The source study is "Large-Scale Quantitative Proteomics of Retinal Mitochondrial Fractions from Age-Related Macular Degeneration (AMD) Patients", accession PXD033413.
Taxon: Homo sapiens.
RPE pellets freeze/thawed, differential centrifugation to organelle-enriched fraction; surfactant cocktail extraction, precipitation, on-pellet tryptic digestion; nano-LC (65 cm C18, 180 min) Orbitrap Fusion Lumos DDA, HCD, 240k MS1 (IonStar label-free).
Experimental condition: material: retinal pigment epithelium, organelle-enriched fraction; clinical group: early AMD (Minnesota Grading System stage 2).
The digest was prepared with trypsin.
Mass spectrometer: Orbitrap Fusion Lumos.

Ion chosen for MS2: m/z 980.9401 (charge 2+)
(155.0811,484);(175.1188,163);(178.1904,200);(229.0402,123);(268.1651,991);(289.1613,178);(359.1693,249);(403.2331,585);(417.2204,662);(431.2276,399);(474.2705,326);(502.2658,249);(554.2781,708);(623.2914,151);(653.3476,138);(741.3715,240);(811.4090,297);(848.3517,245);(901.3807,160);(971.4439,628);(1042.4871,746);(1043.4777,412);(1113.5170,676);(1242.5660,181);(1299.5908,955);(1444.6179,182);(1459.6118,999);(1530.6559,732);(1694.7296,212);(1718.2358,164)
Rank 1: PGLYAC[Carbamidomethyl]GEAAC[Carbamidomethyl]ASVHGANR (very strong, 99%)
Modifications: carbamidomethylation on C6 and carbamidomethylation on C11; Monoisotopic mass: 1959.8680 Da; Share of listed intensity explained: 84%; Protein's organism: Homo sapiens; Cleavage: one end was not made by the enzyme; Order taken from the database: P1-G2, A12-S13, G16-A17
Explained peaks:
m/z 155.0811: b2
m/z 175.1188: y1
m/z 268.1651: b3
m/z 289.1613: y2
m/z 403.2331: a4
m/z 417.2204: y4
m/z 431.2276: b4
m/z 474.2705: a5
m/z 502.2658: b5
m/z 554.2781: y5
m/z 653.3476: y6
m/z 811.4090: y8
m/z 848.3517: b8
m/z 901.3807: b9-H2O
m/z 971.4439: y9
m/z 1042.4871: y10
m/z 1113.5170: y11
m/z 1242.5660: y12
m/z 1299.5908: y13
m/z 1459.6118: y14
m/z 1530.6559: y15